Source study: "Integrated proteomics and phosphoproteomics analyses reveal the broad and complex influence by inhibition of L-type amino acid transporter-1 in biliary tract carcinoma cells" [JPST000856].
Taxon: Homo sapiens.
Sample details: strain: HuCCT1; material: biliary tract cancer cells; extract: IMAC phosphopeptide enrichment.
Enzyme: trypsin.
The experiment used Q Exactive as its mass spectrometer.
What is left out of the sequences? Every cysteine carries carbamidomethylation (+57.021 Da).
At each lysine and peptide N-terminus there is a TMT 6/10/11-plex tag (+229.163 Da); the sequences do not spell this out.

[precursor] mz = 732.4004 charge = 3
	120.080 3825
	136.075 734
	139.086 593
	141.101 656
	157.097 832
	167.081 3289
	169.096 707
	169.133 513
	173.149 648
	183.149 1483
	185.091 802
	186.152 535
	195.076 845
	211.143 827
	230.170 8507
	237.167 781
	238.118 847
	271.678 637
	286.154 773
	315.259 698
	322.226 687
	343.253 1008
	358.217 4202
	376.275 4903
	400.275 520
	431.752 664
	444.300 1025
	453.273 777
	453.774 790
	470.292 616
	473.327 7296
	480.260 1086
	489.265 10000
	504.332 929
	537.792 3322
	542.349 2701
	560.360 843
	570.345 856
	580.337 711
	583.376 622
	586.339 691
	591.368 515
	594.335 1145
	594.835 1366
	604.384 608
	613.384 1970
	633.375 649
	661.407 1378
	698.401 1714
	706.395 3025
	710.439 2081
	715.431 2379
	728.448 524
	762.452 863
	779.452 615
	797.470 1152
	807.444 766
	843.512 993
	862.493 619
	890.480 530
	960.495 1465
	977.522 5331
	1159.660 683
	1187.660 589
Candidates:
- RTLDFDPLLSPAS(+79.97)PK - 60%
- RTLDFDPLLS(+79.97)PASPK - 35%
The site of the modification is ambiguous.
Observed mass: 2194.179 Da
Fragment assignments, taking the likeliest candidate:
mz,ion
376.275,y1
473.327,y2
237.167,y2²⁺
715.431,b4
358.217,b4²⁺
862.493,b5
431.752,b5²⁺
977.522,b6
489.265,b6²⁺
537.792,b7²⁺
1187.660,b8
594.335,b8²⁺
542.349,y3-H3PO4
271.678,y3-H3PO4²⁺
613.384,y4-H3PO4
710.439,y5-H3PO4
797.470,y6-H3PO4
470.292,b2-NH3
583.376,b3-NH3
698.401,b4-NH3
960.495,b6-NH3
480.260,b6-H2O²⁺
1159.660,a8
141.101,int. PA-CO
157.097,int. SP-CO
167.081,int. SP-H2O
169.096,int. PA
183.149,int. PL-CO
185.091,int. SP
211.143,int. PL
120.080,Imm-F
230.170,intact tag
594.835,b8²⁺ iso1